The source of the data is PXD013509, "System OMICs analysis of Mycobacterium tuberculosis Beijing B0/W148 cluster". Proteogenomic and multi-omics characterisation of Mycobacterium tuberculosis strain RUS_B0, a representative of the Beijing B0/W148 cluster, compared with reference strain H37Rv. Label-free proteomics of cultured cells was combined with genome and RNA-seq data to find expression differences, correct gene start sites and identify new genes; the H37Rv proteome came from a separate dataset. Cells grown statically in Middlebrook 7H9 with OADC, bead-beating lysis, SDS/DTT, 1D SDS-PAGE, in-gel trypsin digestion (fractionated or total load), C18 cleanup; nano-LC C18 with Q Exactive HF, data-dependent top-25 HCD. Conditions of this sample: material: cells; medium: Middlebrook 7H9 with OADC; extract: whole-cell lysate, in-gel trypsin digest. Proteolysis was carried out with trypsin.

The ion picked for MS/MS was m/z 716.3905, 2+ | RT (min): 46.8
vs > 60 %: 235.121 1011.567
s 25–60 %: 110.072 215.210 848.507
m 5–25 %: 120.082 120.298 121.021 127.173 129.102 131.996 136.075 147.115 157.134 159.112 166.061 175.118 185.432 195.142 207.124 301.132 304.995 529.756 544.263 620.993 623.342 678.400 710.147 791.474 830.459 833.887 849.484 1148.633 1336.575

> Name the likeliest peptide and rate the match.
{"SVPHYGIGYGLLR": "99%"}

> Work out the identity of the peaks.
110.072 imm H, 136.075 imm Y, 159.112 a2, 175.118 y1, 207.124 internal-PH-CO, 235.121 internal-PH, 301.132 internal-HY, 623.342 y11++, 678.400 y6, 791.474 y7, 848.507 y8, 1011.567 y9, 1148.633 y10

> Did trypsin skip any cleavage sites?
Missed cleavages: none.

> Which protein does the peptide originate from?
Phenolphthiocerol/phthiocerol polyketide synthase subunit E (ppsE, P9WQE1), residues 1343 to 1355.

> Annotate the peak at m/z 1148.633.
The peak at m/z 1148.633 is assigned to y10, which represents the last 10 residues (HYGIGYGLLR), charge 1+.

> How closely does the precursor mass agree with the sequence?
Since the calculated m/z is 716.3908, the error works out to -0.4 ppm.